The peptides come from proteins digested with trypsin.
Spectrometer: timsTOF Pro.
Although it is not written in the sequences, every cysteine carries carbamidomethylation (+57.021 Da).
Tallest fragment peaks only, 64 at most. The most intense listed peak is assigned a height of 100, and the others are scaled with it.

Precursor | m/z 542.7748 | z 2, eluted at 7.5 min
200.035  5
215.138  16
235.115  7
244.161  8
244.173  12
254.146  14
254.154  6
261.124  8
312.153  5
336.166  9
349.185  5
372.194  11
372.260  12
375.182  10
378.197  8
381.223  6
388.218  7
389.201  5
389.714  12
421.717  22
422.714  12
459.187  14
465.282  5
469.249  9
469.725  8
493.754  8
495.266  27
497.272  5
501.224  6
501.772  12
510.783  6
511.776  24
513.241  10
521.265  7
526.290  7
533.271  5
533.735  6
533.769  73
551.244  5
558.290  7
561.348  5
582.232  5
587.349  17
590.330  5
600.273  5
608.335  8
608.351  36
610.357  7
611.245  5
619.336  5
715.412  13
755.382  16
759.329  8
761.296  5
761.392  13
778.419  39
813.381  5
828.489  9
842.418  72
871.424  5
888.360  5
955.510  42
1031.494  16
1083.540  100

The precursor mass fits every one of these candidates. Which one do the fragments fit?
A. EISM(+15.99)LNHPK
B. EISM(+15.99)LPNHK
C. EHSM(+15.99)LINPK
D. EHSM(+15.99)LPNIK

A; EISM(+15.99)LNHPK.

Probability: 99%
Peak labels: a2 = 215.138, y2 = 244.161, M(+15.99)L internal = 261.124, b3-H2O = 312.153, y6 2+ = 378.197, y3 = 381.223, y7-CH4SO 2+ = 389.714, y7 2+ = 421.717, b4-H2O = 459.187, y8-H2O 2+ = 469.249, b8 2+ = 469.725, y4 = 495.266, b5-CH4SO = 526.290, prec-H2O 2+ = 533.769, y5 = 608.351, y6 = 755.382, y7-CH4SO = 778.419, y7 = 842.418, y8 = 955.510